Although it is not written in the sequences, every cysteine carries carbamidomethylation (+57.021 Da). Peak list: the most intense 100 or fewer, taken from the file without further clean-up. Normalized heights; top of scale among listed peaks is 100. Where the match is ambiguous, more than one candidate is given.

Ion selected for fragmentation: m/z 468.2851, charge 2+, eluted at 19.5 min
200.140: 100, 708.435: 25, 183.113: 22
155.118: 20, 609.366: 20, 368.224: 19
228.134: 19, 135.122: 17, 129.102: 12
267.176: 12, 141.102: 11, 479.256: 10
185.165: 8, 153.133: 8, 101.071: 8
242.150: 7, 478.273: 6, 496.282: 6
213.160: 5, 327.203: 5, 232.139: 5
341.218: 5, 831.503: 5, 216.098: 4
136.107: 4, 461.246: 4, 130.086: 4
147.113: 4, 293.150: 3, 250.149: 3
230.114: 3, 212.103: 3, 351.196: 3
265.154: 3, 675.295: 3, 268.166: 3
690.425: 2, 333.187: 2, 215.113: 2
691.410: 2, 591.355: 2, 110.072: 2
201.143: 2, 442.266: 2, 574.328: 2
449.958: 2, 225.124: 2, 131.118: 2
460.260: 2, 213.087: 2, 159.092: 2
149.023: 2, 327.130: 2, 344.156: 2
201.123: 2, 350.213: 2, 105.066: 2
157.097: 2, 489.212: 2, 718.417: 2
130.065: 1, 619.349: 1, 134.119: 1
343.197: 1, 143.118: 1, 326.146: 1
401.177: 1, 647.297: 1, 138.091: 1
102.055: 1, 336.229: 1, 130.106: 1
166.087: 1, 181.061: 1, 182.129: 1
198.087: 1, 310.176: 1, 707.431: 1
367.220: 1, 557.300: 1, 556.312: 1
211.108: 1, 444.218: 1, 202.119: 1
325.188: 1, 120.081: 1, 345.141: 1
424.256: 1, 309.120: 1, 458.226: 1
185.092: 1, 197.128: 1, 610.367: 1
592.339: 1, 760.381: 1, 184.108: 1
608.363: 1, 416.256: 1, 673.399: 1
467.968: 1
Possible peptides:
1. NIVLQTNK[Label:13C(6)]	very high, 99%
Modified residues: a heavy SILAC label on K8
Formula: C34[13C]6H72N12O13
Theoretical neutral mass: 934.5543 Da
Precursor mass error: +1.4 ppm
Matched intensity: 67%
Bond coverage: 6 of 7
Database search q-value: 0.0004
Organism: Mus musculus
Ions assigned: 200.140 is a2+, 708.435 is y6+, 609.366 is y5+, 368.224 is y3+, 228.134 is b2+, 135.122 is y1-H2O+, 267.176 is y2+, 479.256 is y4-NH3+, 185.165 is int. IV-CO, 153.133 is y1+, 101.071 is immonium Q, 242.150 is int. LQ, 478.273 is y4-H2O+, 496.282 is y4+, 213.160 is int. IV, 327.203 is b3+, 341.218 is int. VLQ, 216.098 is int. TN, 136.107 is y1-NH3+, 250.149 is y2-NH3+, 230.114 is int. QT, 212.103 is int. QT-H2O, 351.196 is y3-NH3+, 690.425 is y6-H2O+, 691.410 is y6-NH3+, 591.355 is y5-H2O+, 201.143 is a2+ isotope, 442.266 is int. VLQT, 344.156 is int. QTN, 350.213 is y3-H2O+, 343.197 is int. LQT, 326.146 is int. QTN-H2O, 198.087 is int. TN-H2O, 310.176 is b3-NH3+, 211.108 is b2-NH3+, 202.119 is int. QT-CO, 325.188 is int. LQT-H2O, 610.367 is y5+ isotope, 592.339 is y5-NH3+

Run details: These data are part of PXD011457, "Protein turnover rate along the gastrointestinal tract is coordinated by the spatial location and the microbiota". Taxon: Mus musculus. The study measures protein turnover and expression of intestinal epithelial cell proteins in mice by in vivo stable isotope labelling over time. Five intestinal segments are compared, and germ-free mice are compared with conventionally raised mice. The sample: treatment: germ-free. The proteins were cleaved with trypsin. Fragmentation: HCD.